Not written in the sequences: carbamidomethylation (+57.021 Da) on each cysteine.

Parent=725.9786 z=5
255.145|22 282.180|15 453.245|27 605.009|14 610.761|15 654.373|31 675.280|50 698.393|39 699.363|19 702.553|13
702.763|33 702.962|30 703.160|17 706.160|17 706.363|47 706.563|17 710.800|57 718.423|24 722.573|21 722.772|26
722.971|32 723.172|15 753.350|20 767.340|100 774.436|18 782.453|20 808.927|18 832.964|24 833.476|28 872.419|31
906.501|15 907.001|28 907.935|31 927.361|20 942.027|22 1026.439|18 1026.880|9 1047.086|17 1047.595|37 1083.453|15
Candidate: KGDTFSCMVGHEALPLAFTQKTIDRLAGKPTHV (confidence 90%)
Modifications: only the fixed ones
Calculated mass: 3624.8545 Da
Precursor error: +0.6 ppm
Explained intensity: 72%
Bonds covered: 15 of 32
Neutral mass: 3624.857 Da
Matched peaks: b14²⁺ (767.34), b13²⁺ (710.80), b12²⁺ (675.28), y19³⁺ (698.39), y19²⁺+i (1047.60), p-NH3⁵⁺+2i (722.97), b17²⁺ (907.94), b16²⁺ (872.42), y12²⁺ (654.37), y16²⁺+i (907.00), y4 (453.25), p-NH3⁵⁺+i (722.77), y13²⁺ (718.42), y15²⁺ (832.96), y17²⁺ (942.03), y2 (255.15), p-NH3⁵⁺ (722.57), y14²⁺ (782.45), b8 (927.36), b9 (1026.44), y19²⁺ (1047.09), p-NH3⁵⁺+3i (723.17), y16²⁺ (906.50), b10 (1083.45), int. ALP (282.18), b11²⁺ (610.76)

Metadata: The sample is from Homo sapiens. Sample details: material: urine; method: MStern blot, Q Exactive, 75 min gradient, DDA. These are HCD spectra.